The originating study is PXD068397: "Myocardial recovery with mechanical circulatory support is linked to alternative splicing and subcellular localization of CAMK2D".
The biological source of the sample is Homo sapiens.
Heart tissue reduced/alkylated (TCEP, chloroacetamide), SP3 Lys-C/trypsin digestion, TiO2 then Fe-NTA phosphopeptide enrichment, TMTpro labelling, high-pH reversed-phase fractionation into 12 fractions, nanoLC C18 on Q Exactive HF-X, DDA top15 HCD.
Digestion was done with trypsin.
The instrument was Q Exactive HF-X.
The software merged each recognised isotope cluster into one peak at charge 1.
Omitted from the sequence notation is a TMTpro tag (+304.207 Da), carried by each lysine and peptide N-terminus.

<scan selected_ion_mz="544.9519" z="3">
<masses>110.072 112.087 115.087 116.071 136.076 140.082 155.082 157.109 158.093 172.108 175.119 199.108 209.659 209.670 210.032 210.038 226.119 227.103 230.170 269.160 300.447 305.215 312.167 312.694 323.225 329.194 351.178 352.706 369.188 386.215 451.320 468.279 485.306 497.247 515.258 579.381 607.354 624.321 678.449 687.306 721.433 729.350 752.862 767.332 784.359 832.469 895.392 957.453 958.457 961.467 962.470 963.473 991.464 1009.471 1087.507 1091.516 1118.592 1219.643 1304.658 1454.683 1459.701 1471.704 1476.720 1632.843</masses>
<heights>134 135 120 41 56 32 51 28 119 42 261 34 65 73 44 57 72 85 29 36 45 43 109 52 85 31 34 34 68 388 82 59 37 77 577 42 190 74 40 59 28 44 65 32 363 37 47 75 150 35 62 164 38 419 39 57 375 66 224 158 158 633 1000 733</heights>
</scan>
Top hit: YRPQPGDEGPGR [0.99]
Chemical formula: C64[13C]7H110N20[15N]2O22 | Intensity explained: 55% | Cleavages seen: 9 of 11 | From protein: DnaJ homolog subfamily C member 25 (DNAJC25, Q9H1X3) | Taxon: Homo sapiens | Observed mass: 1631.834 Da | Order not shown by the fragments: G6-D7, P10-G11
Peak annotations: 175.119 [y1+], 329.194 [y3+], 386.215 [y4+], 515.258 [y5+], 687.306 [y7+], 784.359 [y8+], 1009.471 [y10+], 468.279 [b1+], 312.694 [b2++], 721.433 [b3+], 1118.592 [b7+], 624.321 [b8++], 1304.658 [b9+], 157.109 [y1-H2O+], 158.093 [y1-NH3+], 312.167 [y3-NH3+], 369.188 [y4-NH3+], 497.247 [y5-H2O+], 767.332 [y8-NH3+], 895.392 [y9-NH3+], 991.464 [y10-H2O+], 607.354 [b2-NH3+], 352.706 [b3-NH3++], 832.469 [b4-NH3+], 1632.843 [precursor+], 155.082 [PG internal], 226.119 [PQ internal], 112.087 [imm. R-NH3], 136.076 [imm. Y], 305.215 [tag ion]